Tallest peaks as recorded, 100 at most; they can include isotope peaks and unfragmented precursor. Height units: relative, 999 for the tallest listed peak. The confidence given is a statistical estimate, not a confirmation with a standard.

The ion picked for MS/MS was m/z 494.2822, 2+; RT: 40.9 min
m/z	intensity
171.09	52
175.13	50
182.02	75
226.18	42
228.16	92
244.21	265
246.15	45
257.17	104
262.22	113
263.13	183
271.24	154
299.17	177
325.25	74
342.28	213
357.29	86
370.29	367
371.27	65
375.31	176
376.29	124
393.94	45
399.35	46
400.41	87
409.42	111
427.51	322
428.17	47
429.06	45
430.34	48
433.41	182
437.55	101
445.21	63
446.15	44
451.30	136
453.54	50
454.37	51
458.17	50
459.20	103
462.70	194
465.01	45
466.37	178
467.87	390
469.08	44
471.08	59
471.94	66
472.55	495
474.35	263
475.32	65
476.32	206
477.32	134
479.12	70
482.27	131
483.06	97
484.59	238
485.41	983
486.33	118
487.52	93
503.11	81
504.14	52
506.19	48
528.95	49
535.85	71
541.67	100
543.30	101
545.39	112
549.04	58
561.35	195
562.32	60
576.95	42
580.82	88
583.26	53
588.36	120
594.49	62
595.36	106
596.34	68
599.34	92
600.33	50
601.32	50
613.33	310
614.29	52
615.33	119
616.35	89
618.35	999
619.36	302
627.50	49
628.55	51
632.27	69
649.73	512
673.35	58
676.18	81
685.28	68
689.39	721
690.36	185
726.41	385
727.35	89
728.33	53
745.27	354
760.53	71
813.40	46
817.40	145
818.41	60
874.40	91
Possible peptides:
* LGGAAGSVISR | 99%
Modifications: none
Chemical formula: C41H74N14O14
Calculated monoisotopic mass: 986.5509 Da
Mass error: -1.1 ppm
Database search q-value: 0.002
Protein: Translocator protein (A0A8W8J4P6)
Protein positions: 16-26
Cleavage: one end was not made by the enzyme
Fragment annotation: b(2) 171.09, y(1) 175.13, b(3) 228.16, y(2) 262.22, a(4) 271.24, b(4) 299.17, b(5) 370.29, b(5) 13C 371.27, y(3) 375.31, y(9)++ 409.42, y(4) 474.35, y(4) 13C 475.32, parent-H2O++ 485.41, y(5)-H2O 543.30, y(5) 561.35, y(5) 13C 562.32, b(8)-H2O 595.36, b(8) 613.33, b(8) 13C 614.29, y(6) 618.35, y(6) 13C 619.36, y(7) 689.39, y(7) 13C 690.36, b(9) 726.41, b(9) 13C 727.35, y(8) 760.53, b(10) 813.40, y(9) 817.40, y(9) 13C 818.41, y(10) 874.40

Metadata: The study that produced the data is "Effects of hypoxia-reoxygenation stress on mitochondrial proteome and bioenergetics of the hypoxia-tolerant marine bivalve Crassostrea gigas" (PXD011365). organism=Magallana gigas. The sample: material: gill mitochondria; extract: phosphoprotein-enriched mitochondrial proteins. Protein cleavage by trypsin. Method used for fragmentation: CID. Fragment m/z values are accurate only to about 0.5.